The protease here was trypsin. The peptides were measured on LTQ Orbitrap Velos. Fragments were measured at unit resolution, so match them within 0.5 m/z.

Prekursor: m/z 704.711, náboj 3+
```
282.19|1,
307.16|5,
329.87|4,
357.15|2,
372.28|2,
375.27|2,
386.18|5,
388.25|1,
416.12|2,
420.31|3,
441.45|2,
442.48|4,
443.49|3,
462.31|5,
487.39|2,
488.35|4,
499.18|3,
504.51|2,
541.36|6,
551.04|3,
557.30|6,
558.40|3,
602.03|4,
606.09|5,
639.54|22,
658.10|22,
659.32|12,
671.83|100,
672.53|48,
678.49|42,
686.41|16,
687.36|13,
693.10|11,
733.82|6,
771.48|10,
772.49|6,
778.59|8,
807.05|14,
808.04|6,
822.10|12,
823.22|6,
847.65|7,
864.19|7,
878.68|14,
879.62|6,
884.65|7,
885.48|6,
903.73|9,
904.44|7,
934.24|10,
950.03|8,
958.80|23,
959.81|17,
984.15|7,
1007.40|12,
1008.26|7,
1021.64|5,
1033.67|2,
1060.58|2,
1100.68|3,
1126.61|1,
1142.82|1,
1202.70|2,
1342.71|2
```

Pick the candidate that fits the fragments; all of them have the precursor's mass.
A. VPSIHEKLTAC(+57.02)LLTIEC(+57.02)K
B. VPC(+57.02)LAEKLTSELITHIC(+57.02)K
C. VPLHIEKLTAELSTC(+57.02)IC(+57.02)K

B, i.e. VPC(+57.02)LAEKLTSELITHIC(+57.02)K. Tally of matched b and y ions: 5 for A, 20 for B and 8 for C.

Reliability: secure, 99%
Peak identities: [(307.16, "y2"), (329.87, "y5^2"), (420.31, "y3"), (541.36, "b5"), (557.30, "y4"), (639.54, "y16^3"), (658.10, "y11^2"), (671.83, "b12^2 or y17^3"), (771.48, "y6"), (772.49, "y6+i"), (778.59, "b14^2"), (822.10, "y14^2"), (878.68, "y15^2"), (884.65, "y7"), (903.73, "b16^2"), (958.80, "y16^2"), (1007.40, "y17^2"), (1100.68, "y9")]